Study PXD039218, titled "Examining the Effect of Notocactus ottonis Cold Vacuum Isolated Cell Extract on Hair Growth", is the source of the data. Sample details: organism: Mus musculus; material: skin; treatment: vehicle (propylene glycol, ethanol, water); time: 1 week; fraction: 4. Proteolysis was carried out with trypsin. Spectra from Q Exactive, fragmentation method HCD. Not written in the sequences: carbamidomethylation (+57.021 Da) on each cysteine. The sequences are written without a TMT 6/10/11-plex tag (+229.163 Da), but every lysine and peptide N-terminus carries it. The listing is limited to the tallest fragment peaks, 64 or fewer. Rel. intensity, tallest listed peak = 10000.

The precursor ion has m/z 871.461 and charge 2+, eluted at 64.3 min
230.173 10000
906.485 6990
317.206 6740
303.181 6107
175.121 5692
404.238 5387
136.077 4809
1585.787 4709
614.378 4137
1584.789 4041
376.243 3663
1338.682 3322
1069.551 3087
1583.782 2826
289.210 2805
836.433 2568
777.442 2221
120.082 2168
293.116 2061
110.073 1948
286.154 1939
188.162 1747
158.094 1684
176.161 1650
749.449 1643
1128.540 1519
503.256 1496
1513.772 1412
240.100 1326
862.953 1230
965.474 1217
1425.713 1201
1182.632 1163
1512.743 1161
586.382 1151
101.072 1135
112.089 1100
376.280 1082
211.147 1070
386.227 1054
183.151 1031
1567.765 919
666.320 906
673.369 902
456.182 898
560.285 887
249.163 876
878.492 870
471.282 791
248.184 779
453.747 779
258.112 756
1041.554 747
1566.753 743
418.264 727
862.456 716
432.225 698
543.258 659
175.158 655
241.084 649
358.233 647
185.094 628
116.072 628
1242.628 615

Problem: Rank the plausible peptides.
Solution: SSPLYEYIQEQR 99%

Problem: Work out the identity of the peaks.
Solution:
  101.07 immonium Q
  112.09 immonium R-NH3
  136.08 immonium Y
  158.09 y1-NH3
  175.12 y1
  183.15 internal-PL-CO
  185.09 internal-SP
  211.15 internal-PL
  230.17 tag ion
  240.10 internal-QE-H2O
  258.11 internal-QE
  286.15 y2-NH3
  289.21 a1
  293.12 internal-YE
  303.18 y2
  317.21 b1
  376.24 a2
  386.23 b2-H2O
  404.24 b2
  432.23 y3
  456.18 internal-YEY
  503.26 internal-PLYE
  543.26 y4-NH3
  560.29 y4
  586.38 a4
  614.38 b4
  666.32 internal-PLYEY
  673.37 y5
  749.45 a5
  777.44 b5
  836.43 y6
  862.46 precursor-H2O++
  862.95 precursor-NH3++
  878.49 a6
  906.49 b6
  965.47 y7
  1041.55 a7
  1069.55 b7
  1128.54 y8
  1182.63 b8
  1338.68 y10
  1425.71 y11

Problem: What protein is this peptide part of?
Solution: Trichohyalin (Tchh, A0A0B4J1F9, Mus musculus), residues 1583 to 1594.

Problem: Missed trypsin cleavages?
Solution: No.